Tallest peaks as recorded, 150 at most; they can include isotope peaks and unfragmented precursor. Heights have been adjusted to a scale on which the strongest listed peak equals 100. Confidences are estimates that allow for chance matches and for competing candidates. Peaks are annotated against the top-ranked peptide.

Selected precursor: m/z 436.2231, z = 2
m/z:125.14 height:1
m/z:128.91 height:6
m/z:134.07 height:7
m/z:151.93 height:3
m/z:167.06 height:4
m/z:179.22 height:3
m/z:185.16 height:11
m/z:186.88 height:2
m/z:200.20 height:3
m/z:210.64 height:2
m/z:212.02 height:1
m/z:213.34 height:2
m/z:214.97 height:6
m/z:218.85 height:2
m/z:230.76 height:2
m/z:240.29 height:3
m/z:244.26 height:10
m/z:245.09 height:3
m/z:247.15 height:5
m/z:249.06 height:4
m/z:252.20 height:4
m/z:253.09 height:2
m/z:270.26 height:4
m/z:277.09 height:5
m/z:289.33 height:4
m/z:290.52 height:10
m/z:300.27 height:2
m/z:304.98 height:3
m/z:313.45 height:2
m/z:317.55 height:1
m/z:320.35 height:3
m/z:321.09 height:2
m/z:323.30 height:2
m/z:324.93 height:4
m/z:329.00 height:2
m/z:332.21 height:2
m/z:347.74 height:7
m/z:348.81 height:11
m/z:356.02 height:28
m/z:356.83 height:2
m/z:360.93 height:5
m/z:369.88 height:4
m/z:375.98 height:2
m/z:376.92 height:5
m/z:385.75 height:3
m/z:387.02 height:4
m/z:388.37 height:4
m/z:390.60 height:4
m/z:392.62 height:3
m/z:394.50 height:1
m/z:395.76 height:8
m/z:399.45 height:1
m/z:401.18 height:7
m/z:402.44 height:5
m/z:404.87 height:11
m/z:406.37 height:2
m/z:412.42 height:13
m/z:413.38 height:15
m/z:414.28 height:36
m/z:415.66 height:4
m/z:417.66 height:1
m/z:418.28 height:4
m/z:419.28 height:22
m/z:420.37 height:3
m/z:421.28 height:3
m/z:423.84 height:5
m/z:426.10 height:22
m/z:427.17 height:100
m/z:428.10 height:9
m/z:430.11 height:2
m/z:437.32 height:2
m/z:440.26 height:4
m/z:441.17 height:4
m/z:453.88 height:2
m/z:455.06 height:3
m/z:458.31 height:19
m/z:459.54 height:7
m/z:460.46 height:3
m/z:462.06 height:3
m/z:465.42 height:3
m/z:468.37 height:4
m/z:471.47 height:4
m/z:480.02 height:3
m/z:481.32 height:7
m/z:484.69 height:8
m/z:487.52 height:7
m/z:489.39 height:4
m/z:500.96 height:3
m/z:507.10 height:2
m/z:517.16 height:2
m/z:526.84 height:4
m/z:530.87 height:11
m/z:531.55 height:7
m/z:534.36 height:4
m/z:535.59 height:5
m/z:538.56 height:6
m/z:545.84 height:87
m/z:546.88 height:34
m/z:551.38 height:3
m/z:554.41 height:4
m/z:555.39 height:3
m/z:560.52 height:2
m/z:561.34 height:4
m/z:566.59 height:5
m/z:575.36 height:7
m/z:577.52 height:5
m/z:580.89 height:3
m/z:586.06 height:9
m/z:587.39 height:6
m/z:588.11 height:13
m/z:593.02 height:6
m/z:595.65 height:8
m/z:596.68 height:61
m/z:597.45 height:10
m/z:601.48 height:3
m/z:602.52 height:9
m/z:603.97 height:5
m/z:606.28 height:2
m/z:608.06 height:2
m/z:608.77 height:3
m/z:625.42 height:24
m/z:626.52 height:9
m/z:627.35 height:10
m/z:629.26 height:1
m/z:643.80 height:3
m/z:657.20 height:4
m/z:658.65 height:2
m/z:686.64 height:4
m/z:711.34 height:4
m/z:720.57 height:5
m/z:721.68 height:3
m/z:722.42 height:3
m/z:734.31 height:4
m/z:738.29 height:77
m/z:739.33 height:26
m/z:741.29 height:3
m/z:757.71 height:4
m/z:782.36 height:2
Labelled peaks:
  134.07 y1 +D
  247.15 y2 +I
  458.31 y4 +PN
  414.28 b3 +IYH
  625.42 b5 +PN
  738.29 b6 +I
  427.17 parent-H2O^2+
  626.52 b5 isotope
  739.33 b6 isotope
Peptide candidates:
1) IYHPNID - 0.95
PTMs: none
Monoisotopic mass: 870.4236 Da
Error: +9.3 ppm
Precursor neutral mass: 870.432 Da
Termini: one end was not made by the enzyme

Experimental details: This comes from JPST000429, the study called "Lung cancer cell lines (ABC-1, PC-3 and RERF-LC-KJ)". Sample from Homo sapiens. Experimental condition: strain: RERF-LC-KJ; material: cells; health: lung adenocarcinoma. The sample was digested using trypsin. Tandem mass spectra were obtained on LTQ Orbitrap by means of CID fragmentation. MS2 resolution: low (0.5 m/z tolerance).